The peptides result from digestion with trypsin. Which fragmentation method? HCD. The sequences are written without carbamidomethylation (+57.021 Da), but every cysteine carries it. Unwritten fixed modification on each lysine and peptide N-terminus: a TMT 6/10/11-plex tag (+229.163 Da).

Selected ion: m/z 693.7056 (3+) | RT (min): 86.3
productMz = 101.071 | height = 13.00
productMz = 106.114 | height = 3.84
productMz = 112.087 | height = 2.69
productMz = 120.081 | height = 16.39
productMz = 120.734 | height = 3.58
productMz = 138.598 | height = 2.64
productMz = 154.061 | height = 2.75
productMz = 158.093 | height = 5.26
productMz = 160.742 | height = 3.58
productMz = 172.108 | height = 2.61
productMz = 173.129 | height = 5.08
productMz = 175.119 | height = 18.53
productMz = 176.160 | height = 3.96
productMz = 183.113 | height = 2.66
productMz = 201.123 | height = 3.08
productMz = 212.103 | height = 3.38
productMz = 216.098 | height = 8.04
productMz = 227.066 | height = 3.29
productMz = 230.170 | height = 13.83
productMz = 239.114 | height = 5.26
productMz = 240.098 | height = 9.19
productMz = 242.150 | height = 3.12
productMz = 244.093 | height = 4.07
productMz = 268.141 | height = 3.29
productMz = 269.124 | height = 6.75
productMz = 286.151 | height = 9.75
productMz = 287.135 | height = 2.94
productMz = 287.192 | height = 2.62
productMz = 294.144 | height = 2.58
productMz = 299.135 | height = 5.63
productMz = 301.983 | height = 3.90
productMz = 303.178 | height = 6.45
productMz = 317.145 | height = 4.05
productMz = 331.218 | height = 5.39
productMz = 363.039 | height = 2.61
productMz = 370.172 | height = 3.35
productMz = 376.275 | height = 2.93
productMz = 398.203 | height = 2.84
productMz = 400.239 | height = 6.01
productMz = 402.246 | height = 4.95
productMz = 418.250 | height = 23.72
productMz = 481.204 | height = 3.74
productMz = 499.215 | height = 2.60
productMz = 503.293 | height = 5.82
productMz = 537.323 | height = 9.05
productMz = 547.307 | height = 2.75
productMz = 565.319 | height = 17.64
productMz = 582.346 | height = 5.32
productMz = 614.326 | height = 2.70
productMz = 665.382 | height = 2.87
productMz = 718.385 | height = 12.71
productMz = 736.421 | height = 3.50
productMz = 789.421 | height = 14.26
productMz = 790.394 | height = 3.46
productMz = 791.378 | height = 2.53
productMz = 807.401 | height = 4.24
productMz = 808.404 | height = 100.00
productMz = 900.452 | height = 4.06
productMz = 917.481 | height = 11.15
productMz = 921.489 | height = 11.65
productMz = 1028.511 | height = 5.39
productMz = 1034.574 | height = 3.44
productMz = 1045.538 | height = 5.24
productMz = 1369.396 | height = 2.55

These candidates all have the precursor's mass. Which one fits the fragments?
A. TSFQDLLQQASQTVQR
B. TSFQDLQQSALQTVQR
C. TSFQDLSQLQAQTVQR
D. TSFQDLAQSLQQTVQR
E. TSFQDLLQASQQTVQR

It's A: TSFQDLLQQASQTVQR.

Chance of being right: 0.99
Interpreted peaks:
- 808.404: b5
- 418.250: b2
- 175.119: y1
- 565.319: b3
- 120.081: F immonium
- 789.421: y7
- 230.170: whole tag
- 101.071: Q immonium
- 718.385: y6
- 921.489: b6
- 917.481: y8
- 286.151: y2-NH3
- 537.323: a3
- 216.098: internal SQ
- 269.124: internal QAS-H2O
- 303.178: y2
- 400.239: b2-H2O
- 503.293: y4
- 299.135: internal SQT-H2O
- 1028.511: y9-NH3
- 331.218: b1
- 158.093: y1-NH3
- 1045.538: y9
- 173.129: internal TV-CO
- 402.246: y3
- 244.093: internal QD
- 900.452: y8-NH3
- 317.145: internal SQT
- 790.394: b5-H2O
- 1034.574: b7
- 242.150: internal LQ
- 201.123: internal TV
- 287.135: internal QAS
- 547.307: b3-H2O
- 614.326: y5-NH3
- 112.087: R-NH3 immonium
- 183.113: internal TV-H2O
- 791.378: b5-NH3